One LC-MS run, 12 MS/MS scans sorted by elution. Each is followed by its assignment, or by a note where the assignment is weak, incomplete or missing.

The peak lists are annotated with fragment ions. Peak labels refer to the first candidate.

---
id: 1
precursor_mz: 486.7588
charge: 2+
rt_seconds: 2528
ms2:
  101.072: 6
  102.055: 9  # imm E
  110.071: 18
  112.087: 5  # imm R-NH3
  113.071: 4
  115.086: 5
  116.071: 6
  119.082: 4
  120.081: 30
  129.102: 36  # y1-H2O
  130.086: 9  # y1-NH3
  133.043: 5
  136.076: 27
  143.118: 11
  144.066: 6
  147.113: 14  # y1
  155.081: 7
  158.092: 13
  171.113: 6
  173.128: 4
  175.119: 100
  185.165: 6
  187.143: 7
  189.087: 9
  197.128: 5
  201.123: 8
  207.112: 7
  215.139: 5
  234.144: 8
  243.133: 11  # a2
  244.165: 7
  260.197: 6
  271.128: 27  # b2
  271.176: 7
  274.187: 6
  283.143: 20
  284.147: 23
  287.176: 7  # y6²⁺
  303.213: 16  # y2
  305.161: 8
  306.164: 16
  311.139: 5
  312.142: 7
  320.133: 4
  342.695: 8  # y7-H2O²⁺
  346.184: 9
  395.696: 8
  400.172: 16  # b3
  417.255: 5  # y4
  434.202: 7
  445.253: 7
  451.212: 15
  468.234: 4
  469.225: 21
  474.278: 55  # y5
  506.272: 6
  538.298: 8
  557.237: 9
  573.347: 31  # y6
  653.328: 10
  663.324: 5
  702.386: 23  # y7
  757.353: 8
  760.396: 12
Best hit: (fo)-EIEVGGGRK, probability 85%
PTMs: formylation on the N-terminus | Molecular formula: C40H69N13O15 | Mass error: -0.6 ppm | Explained intensity: 33%

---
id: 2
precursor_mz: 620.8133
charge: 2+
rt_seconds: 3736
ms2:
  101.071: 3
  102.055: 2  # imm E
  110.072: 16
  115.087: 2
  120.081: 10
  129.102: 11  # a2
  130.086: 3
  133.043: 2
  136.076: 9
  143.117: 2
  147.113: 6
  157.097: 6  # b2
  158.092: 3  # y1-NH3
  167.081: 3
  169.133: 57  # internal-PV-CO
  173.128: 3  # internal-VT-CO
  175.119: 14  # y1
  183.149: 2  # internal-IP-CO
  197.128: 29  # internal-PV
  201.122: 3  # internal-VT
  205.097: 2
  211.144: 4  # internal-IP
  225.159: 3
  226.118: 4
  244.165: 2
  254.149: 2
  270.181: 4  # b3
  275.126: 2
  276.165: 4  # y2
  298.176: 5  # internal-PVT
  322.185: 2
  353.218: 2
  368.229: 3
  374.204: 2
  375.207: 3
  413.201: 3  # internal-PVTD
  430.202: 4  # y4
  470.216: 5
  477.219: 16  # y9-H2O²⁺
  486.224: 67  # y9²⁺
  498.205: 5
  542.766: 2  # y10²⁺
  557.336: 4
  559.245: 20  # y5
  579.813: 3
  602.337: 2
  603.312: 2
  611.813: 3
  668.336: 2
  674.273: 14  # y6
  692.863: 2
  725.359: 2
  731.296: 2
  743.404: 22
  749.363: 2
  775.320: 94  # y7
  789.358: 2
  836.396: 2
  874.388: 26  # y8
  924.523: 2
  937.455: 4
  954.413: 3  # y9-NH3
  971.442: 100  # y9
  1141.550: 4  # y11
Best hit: VGIPVTDEN(-nh3)GTR, probability 75%

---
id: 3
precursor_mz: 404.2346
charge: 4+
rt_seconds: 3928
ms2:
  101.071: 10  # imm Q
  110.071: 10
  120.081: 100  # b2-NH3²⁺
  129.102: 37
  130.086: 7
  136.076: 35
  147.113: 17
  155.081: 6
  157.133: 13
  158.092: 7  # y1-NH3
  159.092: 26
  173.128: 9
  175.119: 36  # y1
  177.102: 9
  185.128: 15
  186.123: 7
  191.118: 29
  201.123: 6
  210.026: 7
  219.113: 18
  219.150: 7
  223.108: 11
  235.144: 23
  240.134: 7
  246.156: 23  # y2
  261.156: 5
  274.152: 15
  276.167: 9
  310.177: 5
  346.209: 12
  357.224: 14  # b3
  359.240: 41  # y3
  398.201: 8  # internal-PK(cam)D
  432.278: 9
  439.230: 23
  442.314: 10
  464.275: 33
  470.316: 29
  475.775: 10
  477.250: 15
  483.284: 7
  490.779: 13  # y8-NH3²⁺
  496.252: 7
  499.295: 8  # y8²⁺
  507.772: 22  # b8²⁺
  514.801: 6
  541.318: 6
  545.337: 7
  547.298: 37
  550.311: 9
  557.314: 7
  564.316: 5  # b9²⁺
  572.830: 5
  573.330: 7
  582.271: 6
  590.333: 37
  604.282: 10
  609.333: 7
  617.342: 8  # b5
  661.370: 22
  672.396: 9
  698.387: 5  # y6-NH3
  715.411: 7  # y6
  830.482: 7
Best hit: RVTIM(ox)PK(cam)DIQLAR, probability 70%

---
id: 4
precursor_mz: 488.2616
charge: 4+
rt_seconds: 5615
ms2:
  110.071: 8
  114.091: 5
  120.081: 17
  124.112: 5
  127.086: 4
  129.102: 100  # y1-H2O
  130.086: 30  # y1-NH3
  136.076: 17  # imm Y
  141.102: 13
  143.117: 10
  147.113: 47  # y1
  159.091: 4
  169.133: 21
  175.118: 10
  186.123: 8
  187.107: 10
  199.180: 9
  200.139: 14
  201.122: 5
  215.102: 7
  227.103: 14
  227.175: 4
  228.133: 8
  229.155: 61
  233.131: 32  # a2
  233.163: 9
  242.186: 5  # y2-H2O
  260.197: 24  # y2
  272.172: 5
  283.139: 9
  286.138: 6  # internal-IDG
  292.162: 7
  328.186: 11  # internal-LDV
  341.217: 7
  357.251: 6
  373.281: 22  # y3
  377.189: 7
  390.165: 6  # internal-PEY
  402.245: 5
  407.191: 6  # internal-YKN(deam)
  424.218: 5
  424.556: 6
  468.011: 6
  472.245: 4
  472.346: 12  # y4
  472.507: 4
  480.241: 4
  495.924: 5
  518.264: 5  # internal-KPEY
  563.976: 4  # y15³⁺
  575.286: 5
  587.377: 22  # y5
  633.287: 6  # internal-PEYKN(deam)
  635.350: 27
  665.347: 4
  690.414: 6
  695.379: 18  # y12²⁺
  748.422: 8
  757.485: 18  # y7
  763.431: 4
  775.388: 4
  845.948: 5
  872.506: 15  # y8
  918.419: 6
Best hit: M(ox)IDGKPEYKN(deam)GLDVLLK, probability 95%
PTMs: oxidation on M1 and deamidation on N10 | Molecular formula: C87H144N20O28S | Mass error: -0.3 ppm | Explained intensity: 51%

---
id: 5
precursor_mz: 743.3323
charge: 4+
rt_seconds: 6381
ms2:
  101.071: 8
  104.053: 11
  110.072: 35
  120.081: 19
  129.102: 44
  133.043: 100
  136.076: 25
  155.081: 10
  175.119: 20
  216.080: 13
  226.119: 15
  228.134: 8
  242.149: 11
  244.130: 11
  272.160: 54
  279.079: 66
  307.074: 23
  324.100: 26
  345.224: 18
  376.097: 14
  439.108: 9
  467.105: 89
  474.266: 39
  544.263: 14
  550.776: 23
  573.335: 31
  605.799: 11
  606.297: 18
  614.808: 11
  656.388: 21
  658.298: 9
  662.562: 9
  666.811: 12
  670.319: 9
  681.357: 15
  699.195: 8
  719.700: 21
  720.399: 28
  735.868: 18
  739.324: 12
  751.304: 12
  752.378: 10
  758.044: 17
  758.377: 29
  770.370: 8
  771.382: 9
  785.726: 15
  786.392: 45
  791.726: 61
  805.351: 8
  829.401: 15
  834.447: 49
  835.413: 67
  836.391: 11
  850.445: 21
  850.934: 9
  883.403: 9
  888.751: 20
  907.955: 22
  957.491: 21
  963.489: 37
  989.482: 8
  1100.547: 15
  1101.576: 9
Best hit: unassigned

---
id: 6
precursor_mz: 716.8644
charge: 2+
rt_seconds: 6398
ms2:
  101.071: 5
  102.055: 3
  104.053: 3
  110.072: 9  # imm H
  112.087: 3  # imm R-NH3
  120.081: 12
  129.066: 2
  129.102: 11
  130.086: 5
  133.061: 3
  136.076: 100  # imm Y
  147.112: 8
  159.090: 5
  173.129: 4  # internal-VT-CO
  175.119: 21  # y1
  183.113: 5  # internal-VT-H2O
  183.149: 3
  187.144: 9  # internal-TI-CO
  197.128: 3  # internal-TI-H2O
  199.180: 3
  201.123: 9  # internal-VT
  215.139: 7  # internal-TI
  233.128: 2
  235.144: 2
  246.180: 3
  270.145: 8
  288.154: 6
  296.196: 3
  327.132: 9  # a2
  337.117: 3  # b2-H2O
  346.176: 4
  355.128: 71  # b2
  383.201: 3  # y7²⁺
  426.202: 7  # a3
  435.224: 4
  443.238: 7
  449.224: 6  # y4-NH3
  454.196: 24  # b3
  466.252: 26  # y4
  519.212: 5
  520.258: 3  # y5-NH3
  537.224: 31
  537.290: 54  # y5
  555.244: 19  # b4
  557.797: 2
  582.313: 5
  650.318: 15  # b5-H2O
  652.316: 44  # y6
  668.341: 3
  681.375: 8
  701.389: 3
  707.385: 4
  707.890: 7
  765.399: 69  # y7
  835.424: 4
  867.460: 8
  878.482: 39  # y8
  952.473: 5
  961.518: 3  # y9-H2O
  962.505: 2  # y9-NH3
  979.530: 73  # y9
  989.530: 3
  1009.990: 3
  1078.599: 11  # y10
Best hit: (fo)-YYVTIIDAPGHR, probability 90%
PTMs: formylation on the N-terminus | Molecular formula: C66H97N17O19 | Mass error: -0.3 ppm | Explained intensity: 77%

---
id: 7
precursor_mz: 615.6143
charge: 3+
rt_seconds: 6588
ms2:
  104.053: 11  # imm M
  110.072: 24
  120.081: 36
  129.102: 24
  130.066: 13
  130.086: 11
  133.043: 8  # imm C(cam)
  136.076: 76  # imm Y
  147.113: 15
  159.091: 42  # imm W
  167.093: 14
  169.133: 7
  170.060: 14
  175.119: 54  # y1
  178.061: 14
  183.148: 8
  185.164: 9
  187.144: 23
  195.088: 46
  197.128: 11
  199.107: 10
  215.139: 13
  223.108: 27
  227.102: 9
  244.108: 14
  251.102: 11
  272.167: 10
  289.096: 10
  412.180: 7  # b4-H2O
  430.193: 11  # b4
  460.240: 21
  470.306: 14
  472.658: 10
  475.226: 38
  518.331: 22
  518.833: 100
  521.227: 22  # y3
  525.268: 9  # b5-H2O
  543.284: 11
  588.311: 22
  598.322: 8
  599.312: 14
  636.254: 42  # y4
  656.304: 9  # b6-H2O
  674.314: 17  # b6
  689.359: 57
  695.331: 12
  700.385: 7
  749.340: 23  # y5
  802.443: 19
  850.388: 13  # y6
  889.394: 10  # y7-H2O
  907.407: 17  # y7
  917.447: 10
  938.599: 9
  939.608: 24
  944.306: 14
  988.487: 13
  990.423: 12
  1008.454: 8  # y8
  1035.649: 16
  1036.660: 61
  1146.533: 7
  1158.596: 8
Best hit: KGT(fo)DIMYTGTLDC(cam)WR, probability 45% / (fo)-KGTDIMYTGTLDC(cam)WR, probability 35% / K(fo)GTDIMYTGTLDC(cam)WR, probability 10%

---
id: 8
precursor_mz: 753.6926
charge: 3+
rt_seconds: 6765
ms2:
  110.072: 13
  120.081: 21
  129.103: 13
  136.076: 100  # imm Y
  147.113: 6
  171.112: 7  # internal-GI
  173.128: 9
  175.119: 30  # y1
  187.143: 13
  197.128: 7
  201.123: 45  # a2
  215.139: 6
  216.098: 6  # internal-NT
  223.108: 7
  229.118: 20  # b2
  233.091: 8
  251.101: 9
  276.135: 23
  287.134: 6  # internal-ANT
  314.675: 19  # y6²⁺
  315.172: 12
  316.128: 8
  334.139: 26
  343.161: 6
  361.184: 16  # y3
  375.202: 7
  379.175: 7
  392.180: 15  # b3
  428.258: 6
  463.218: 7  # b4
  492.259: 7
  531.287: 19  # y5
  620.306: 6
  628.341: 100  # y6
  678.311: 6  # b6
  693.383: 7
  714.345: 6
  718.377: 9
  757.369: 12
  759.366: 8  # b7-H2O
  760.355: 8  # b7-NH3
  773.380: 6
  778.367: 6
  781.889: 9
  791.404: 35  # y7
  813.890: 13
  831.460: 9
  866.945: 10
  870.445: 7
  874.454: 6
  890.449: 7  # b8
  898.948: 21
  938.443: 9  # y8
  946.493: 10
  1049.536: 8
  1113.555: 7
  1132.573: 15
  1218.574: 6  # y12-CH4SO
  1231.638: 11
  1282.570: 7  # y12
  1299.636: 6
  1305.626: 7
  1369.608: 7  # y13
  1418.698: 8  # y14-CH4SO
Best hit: DLYANTVLSGGTT(fo)M(ox)YPGIADR, probability 30% / DLYANTVLSGGT(fo)TM(ox)YPGIADR, probability 25% / DLYANTVLSGGT(fo)TM(ox)YPGLADR, probability 25% / DLYANTVLS(fo)GGTTM(ox)YPGIADR, probability 5%

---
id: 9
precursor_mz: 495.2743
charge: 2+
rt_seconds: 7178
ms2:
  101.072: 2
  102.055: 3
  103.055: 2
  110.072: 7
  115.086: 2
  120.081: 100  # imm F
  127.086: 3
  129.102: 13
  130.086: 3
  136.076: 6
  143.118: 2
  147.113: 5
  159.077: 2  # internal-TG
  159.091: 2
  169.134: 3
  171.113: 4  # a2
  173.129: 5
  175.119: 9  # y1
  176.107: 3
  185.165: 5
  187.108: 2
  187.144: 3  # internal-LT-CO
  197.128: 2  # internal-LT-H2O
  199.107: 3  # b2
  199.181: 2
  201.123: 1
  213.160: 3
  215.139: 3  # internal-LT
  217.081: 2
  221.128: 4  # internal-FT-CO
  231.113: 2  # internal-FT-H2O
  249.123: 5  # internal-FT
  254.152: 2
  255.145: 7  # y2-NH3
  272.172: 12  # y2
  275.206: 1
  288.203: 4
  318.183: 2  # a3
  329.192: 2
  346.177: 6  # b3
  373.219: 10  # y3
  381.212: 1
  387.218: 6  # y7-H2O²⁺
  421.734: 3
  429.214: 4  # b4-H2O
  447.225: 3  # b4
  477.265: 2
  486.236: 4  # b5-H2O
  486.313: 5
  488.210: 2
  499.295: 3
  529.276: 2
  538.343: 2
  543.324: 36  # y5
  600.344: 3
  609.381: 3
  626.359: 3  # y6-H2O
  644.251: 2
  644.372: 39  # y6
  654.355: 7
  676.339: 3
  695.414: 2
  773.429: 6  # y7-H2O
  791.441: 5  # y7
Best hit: (fo)-GLFTGLTPR, probability 90%
PTMs: formylation on the N-terminus | Molecular formula: C45H72N12O13 | Mass error: -0.1 ppm | Explained intensity: 69%

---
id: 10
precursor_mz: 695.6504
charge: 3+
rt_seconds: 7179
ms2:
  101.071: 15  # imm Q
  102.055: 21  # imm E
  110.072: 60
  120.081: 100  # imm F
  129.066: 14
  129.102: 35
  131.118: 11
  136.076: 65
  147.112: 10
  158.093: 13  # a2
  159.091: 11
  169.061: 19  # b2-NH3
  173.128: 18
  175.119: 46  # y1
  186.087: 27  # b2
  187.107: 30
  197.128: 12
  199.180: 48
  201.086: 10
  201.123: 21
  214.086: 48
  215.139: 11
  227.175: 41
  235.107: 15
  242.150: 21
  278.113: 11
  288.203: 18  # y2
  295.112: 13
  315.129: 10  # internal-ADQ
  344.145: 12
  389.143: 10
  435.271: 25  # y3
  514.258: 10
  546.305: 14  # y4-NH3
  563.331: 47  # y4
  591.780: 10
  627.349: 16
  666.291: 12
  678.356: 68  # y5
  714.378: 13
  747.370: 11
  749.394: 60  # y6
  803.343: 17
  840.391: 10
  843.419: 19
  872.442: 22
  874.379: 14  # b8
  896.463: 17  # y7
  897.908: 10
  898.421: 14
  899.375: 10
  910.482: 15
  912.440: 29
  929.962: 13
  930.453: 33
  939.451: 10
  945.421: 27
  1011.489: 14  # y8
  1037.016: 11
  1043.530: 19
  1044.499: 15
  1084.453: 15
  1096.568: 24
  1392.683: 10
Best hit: GQNDLM(cam)GTAEDFADQFLR, probability 45% / GQND(cam)LMGTAEDFADQFLR, probability 25%

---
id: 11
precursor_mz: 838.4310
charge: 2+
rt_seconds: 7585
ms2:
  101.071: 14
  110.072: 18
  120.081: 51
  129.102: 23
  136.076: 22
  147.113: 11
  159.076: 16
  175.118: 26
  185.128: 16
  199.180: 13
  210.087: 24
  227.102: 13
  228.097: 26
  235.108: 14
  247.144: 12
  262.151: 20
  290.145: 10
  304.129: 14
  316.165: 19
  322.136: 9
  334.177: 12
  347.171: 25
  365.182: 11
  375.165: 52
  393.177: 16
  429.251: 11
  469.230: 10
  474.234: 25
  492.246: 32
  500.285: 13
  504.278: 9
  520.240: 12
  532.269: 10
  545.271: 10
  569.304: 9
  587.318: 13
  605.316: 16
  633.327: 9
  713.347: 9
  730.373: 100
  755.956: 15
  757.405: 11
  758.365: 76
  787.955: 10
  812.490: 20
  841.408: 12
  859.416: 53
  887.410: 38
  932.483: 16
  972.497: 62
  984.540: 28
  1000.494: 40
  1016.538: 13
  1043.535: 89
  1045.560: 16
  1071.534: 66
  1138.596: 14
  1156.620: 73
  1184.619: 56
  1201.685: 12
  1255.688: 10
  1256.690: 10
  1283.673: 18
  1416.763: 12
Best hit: unknown

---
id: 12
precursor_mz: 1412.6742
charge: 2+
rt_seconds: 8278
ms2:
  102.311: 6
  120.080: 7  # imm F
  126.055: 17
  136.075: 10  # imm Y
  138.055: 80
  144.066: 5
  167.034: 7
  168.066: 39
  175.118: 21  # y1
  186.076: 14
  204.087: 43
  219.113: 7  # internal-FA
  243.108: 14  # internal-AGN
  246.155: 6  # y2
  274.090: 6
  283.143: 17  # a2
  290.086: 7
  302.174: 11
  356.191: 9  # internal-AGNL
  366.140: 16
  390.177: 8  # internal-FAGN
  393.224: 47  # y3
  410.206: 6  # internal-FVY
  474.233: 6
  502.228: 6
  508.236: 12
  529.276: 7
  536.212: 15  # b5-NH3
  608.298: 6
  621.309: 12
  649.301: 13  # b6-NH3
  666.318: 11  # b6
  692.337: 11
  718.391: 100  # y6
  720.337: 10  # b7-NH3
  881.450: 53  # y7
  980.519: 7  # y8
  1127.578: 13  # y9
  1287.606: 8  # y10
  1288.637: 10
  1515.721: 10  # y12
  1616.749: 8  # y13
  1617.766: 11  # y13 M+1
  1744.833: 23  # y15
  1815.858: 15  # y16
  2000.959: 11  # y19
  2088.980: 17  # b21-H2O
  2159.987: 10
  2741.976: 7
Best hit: YFAGNLASGGAAGATS(fo)LC(cam)FVYPLDFAR, probability 85%
PTMs: formylation on S16 and carbamidomethylation on C18 | Molecular formula: C129H186N32O38S | Mass error: +0.4 ppm | Explained intensity: 58%

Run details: The sample is from Mus musculus. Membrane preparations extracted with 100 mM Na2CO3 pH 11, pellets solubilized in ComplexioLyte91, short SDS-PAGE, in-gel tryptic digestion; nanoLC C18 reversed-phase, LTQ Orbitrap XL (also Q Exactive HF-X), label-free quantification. The sample: genotype: wild type; material: spleen; extract: integral membrane fraction (carbonate-extracted); time: adult. Digestion was done with trypsin.